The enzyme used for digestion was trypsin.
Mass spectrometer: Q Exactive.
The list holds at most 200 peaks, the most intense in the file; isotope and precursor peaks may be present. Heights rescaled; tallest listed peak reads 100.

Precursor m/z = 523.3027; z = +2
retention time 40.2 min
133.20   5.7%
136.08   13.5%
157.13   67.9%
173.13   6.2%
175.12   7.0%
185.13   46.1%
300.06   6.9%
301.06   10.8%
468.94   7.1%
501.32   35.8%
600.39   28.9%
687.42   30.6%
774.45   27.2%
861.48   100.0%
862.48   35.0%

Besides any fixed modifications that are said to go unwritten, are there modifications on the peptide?
None to report.

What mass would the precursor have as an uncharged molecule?
1044.591 Da, i.e. (m/z − 1.00728) × 2.

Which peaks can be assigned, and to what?
  175.12 y1 +R
  501.32 y5
  600.39 y6 +V
  687.42 y7 +S
  774.45 y8 +S
  861.48 y9 +S
  185.13 b2 +AL
  157.13 a2
  862.48 y9 M+1

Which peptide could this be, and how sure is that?
ALSSSVAALAR
Conf.: high, 99%
Other contenders: -

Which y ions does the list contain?
y1, y5, y6, y7, y8 and y9.

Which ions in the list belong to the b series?
b2.